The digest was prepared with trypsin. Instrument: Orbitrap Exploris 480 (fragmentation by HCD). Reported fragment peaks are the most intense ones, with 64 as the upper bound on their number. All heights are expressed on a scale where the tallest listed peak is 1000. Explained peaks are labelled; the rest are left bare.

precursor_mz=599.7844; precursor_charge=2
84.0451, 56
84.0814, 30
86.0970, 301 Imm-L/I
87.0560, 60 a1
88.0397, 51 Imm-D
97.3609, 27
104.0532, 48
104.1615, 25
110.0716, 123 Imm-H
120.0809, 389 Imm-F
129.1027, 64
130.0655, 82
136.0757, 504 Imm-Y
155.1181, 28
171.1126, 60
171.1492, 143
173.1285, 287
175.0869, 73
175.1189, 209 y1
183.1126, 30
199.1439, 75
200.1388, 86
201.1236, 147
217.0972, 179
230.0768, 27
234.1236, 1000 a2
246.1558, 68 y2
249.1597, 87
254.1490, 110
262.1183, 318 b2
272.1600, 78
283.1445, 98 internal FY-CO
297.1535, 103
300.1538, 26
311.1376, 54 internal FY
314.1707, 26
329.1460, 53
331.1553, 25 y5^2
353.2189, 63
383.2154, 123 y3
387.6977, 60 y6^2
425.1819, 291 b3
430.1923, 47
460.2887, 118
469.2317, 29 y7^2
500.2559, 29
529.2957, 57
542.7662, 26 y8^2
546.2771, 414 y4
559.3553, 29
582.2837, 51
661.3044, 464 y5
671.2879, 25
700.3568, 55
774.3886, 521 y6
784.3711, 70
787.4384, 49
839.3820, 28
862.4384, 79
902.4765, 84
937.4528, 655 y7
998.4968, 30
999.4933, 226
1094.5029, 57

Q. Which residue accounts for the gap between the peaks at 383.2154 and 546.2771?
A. The match is tyrosine (Y): gap 163.0617, residue mass 163.0633.

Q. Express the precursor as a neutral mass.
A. 1197.554 Da, i.e. (m/z − 1.00728) × 2.

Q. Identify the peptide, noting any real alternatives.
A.
1. NFYIDYHAR | very strong

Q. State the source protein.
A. Lipoprotein (Pden_0431, A1AZ51), residues 98 to 106.

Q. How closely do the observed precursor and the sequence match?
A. Theoretical m/z = 599.7856, thus error = -2.1 ppm.